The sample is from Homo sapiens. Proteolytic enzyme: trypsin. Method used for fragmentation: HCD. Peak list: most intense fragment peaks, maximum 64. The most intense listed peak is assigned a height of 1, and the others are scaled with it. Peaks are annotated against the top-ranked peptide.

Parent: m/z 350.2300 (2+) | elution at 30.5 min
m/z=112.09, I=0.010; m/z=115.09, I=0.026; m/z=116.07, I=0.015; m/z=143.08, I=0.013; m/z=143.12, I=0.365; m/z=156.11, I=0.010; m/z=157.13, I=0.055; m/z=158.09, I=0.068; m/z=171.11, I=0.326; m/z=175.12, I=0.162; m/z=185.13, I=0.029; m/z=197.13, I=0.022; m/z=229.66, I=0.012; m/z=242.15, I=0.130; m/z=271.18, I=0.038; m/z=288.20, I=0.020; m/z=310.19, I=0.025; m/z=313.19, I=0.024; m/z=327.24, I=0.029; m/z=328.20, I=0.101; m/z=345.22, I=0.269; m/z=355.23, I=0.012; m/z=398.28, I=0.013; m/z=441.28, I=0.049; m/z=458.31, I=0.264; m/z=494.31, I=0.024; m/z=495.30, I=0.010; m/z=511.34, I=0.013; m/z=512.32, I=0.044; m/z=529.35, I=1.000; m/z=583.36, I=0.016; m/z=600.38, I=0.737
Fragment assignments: 112.09: imm R-NH3, 115.09: int. AA-CO, 143.08: int. AA, 143.12: a_2, 157.13: int. AL-CO, 158.09: y_1-NH3, 171.11: b_2, 175.12: y_1, 185.13: int. AL, 229.66: y_4++, 242.15: b_3, 271.18: y_2-NH3, 288.20: y_2, 313.19: int. AALG, 327.24: a_4, 328.20: y_3-NH3, 345.22: y_3, 355.23: b_4, 441.28: y_4-NH3, 458.31: y_4, 512.32: y_5-NH3, 529.35: y_5, 583.36: y_6-NH3, 600.38: y_6
Proposed sequence: VAALGLR (very strong, 99%)
Monoisotopic mass: 698.4439 Da
Intensity explained: 97%
Bond coverage: 6 of 6
Source protein: Rab11 family-interacting protein 4 (RAB11FIP4, Q86YS3)
Measured neutral mass: 698.445 Da
Order not shown by the fragments: none